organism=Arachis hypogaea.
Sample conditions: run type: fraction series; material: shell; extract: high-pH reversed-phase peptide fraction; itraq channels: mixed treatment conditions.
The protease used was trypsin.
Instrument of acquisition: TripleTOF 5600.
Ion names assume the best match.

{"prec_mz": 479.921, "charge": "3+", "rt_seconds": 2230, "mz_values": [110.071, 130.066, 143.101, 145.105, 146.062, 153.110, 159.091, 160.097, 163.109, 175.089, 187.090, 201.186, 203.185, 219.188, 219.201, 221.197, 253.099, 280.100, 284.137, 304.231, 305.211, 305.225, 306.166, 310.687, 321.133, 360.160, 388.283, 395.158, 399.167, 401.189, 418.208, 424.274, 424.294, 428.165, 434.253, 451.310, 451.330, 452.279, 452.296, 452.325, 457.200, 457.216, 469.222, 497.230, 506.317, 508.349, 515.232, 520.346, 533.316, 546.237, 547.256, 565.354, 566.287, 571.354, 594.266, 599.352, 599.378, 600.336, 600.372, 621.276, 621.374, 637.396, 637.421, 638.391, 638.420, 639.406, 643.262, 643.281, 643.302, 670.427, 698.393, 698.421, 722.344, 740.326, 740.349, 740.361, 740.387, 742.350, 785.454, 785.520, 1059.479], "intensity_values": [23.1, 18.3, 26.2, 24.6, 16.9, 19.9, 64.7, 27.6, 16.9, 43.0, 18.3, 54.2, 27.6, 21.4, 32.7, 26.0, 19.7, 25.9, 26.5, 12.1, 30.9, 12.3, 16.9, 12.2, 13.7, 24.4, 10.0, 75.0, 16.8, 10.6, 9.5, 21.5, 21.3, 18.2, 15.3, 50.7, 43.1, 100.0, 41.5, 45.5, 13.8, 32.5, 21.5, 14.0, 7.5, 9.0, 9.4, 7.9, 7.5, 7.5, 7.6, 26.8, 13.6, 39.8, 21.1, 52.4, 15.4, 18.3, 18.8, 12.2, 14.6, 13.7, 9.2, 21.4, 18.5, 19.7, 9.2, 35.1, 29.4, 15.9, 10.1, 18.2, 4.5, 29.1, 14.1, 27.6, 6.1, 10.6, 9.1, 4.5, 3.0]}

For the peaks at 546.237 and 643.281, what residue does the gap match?
For a gap of 97.044, the match is proline (P), with residue mass 97.053.

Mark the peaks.
m/z 284.137: y2
m/z 399.167: y3
m/z 546.237: y4
m/z 643.281: y5
m/z 740.326: y6
m/z 452.279: b1
m/z 599.352: b2
m/z 698.421: b3
m/z 424.294: a1
m/z 571.354: a2
m/z 670.427: a3
m/z 360.160: int(PFD)
m/z 594.266: int(PPFDH)
m/z 110.071: imm(H)

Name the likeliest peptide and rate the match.
1) (+304.21)-FFVPPFDHQ - very strong

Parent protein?
Iso-Ara h3 (Q0GM57), residues 498 to 506 (other genes whose proteins hold it: 2).